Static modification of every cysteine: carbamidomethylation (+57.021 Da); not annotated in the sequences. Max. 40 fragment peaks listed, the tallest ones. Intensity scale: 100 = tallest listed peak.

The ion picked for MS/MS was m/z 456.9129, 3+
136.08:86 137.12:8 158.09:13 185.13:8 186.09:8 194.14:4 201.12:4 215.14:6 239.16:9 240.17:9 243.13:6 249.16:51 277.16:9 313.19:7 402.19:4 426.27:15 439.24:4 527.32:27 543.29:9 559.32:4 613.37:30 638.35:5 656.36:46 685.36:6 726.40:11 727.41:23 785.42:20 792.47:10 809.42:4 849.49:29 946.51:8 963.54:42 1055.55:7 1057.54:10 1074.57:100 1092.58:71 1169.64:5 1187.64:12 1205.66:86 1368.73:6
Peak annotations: {"immonium Y": 136.08, "y1": 185.13, "internal GK[+8.0142]": 194.14, "internal TL": 215.14, "internal LE": 243.13, "a2": 249.16, "b2": 277.16, "y2": 313.19, "y3": 426.27, "y4": 527.32, "y5-18": 638.35, "y5": 656.36, "y6": 792.47, "y7": 849.49, "y8-17": 946.51, "y8": 963.54, "y9-18": 1074.57, "y9": 1092.58, "y10": 1205.66, "p": 1368.73}
Potential peptides:
1) YLENGK[+8.0142]ETLQR[+10.0083], high, 99%
Modifications: a heavy SILAC label on K6 and a heavy SILAC label on R11; Calculated monoisotopic mass: 1367.7164 Da; Share of listed intensity explained: 76%; Bond coverage: 10 of 10; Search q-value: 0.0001; Order taken from the database: none

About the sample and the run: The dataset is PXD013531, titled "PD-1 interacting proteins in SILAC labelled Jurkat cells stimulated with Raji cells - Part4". Taxon: Homo sapiens. Recorded for this sample: strain: Jurkat T cells with heavy-labelled Raji B cells; material: PD-1-OST affinity-purified complexes from cell lysate; extract: Strep-Tactin affinity purification. The digestion used trypsin. Spectra from Orbitrap Fusion Lumos. Fragments with a clear isotope pattern were recalculated as singly charged ions.